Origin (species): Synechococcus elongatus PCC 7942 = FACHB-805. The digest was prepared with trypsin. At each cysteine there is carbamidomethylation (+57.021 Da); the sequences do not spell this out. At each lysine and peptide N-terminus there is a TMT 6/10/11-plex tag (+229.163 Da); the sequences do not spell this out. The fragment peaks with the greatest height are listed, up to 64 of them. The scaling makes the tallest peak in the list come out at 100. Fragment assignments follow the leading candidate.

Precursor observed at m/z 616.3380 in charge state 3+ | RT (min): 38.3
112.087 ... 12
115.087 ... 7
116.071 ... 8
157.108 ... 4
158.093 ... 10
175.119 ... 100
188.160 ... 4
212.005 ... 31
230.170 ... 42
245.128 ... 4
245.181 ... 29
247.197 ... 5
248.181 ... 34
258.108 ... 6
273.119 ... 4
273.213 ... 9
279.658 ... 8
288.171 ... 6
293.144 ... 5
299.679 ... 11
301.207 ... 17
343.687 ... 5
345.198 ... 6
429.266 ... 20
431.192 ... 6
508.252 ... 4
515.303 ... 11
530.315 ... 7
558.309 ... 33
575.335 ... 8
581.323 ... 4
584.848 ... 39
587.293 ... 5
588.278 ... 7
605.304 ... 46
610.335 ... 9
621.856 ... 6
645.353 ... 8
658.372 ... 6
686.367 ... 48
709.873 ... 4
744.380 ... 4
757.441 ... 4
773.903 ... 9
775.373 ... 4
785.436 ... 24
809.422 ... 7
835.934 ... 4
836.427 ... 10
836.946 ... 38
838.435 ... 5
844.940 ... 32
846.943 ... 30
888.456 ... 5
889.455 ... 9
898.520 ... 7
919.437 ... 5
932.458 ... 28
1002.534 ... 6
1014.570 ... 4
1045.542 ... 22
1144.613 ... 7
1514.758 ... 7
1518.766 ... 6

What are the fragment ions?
{"175.119": "y1+", "686.367": "b4+", "605.304": "y5+", "230.170": "tag ion", "836.946": "b13++", "558.309": "b3+", "932.458": "y8-NH3+", "785.436": "b5+", "1045.542": "y9-NH3+", "429.266": "b2+", "301.207": "b1+", "112.087": "imm(R-NH3)", "158.093": "y1-NH3+", "273.213": "a1+", "773.903": "y13++", "610.335": "precursor-H2O+++", "645.353": "y11++", "530.315": "a3+", "1144.613": "y10-NH3+", "588.278": "y5-NH3+", "898.520": "b6+", "258.108": "int. QE", "658.372": "a4+", "621.856": "b9++", "431.192": "int. PFAD", "587.293": "y5-H2O+", "709.873": "y12++", "757.441": "a5+", "581.323": "y10++", "273.119": "y2-NH3+", "508.252": "y4+", "157.108": "y1-H2O+", "245.128": "int. PF", "744.380": "y6-NH3+"}

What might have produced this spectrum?
#1 AQEQVLSTRPFADR | 0.99

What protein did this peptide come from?
ATP synthase gamma chain (atpG, Q31RF0), residues 35 to 48 (shared; other genes: 1).

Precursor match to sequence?
The calculated value is m/z 616.3373, and the resulting error is +1.2 ppm.

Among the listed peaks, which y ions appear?
y1, y4, y5, y10, y11, y12 and y13.